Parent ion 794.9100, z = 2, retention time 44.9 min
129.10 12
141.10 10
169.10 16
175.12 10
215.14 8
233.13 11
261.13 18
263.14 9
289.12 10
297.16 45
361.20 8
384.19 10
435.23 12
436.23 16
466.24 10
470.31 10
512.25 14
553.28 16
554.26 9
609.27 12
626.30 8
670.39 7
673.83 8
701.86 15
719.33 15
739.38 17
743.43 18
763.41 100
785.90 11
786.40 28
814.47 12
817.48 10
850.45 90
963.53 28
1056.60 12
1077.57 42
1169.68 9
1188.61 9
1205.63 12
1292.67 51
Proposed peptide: PAQSQNLSPLSGFSR
Reliability: 0.99
Precursor error: +3.1 ppm
Explained intensity: 72%
Bonds covered: 10 of 14
From protein: Cingulin (CGN, Q9P2M7)
Residues: 251-265
Organism: Homo sapiens
Neutral mass: 1587.805 Da
Order not fixed by the main ion series: P1-A2, P9-L10, G12-S14
What each peak is:
mz,ion
763.41,y7
850.45,y8
1292.67,y12
297.16,b3
1077.57,y10
963.53,y9
786.40,p-NH3(2+)
739.38,b7
553.28,y5
169.10,b2
701.86,y13-H2O(2+)
512.25,b5
609.27,b6-NH3
1205.63,y11
785.90,p-H2O(2+)
384.19,b4
175.12,y1
466.24,y4
141.10,a2
1188.61,y11-NH3
626.30,b6

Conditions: Sample origin: Homo sapiens. Acquired with HCD fragmentation.